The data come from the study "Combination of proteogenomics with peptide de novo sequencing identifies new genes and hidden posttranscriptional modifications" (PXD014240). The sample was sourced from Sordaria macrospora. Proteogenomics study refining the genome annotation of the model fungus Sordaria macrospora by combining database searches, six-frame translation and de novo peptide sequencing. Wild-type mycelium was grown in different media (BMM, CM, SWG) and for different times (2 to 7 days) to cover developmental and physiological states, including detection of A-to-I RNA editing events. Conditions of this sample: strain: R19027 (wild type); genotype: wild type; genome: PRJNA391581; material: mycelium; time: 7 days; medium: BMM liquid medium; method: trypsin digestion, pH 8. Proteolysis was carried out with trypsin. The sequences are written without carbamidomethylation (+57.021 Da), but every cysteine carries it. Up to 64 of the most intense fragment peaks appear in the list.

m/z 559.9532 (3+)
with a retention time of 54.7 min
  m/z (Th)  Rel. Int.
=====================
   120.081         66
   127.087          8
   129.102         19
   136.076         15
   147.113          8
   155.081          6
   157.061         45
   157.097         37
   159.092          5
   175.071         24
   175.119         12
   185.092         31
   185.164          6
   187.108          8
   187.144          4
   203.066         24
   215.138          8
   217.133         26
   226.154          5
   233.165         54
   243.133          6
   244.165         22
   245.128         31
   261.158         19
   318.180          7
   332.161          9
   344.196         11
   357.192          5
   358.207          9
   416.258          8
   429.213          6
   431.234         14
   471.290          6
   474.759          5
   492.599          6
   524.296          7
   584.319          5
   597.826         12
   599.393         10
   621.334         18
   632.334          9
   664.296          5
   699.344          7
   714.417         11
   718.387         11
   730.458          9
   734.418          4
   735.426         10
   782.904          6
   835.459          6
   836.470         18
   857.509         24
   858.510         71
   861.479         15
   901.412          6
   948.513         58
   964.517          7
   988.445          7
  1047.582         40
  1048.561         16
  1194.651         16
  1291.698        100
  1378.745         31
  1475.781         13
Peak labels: [(147.113, "y1"), (244.165, "y2"), (358.207, "y3"), (471.290, "y4"), (599.393, "y5"), (714.417, "y6"), (861.479, "y7"), (948.513, "y8"), (474.759, "y8 2+"), (1047.582, "y9"), (524.296, "y9 2+"), (1194.651, "y10"), (597.826, "y10 2+"), (1291.698, "y11"), (1378.745, "y12"), (1475.781, "y13"), (492.599, "y13 3+"), (203.066, "b2"), (129.102, "y1-H2O"), (226.154, "y2-H2O"), (175.071, "a2"), (157.097, "int(PS-CO)"), (185.092, "int(PS)"), (187.108, "int(VS)"), (217.133, "int(PF-CO)"), (245.128, "int(PF)"), (332.161, "int(SPF)"), (344.196, "int(PFV)"), (429.213, "int(PSPF)"), (120.081, "imm. F")]
ID: SDPSPFVSFDKLNPK
Confidence: 0.99
Alternatives: none found
PTMs: none; Formula: C77H116N18O24; Cleavages seen: 13 of 14; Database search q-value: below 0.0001; Source protein: AAA+ ATPase domain-containing protein (SMACR_02851, A0A8S8ZX32); Location: 454-468; Measured neutral mass: 1676.838 Da; Residues the ladder does not order: S1-D2